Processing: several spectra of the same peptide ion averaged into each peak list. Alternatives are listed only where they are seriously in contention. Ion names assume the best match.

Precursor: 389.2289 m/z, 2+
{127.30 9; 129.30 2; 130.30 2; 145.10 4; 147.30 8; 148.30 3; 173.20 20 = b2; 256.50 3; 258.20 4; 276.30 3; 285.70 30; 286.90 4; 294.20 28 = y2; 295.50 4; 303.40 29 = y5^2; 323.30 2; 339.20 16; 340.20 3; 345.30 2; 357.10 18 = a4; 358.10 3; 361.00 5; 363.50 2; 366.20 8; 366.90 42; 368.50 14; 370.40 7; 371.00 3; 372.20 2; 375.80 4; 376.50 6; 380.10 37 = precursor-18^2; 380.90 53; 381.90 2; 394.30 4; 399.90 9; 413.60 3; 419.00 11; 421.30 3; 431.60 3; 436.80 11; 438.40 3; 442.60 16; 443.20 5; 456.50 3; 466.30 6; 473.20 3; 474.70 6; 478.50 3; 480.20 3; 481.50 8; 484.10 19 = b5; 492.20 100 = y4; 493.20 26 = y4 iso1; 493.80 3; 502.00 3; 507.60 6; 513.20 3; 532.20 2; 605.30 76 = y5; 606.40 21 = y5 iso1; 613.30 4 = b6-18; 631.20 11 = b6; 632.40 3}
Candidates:
  GDIVVFK, probability 95%
Mods: none | Calculated mass: 776.4432 Da | Intensity explained: 51% | Bond coverage: 4 of 6 | Order not shown by the fragments: G1-D2

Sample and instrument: The analysed material came from Escherichia coli. Fragmentation was carried out by CID. Fragments were measured at unit resolution, so match them within 0.5 m/z.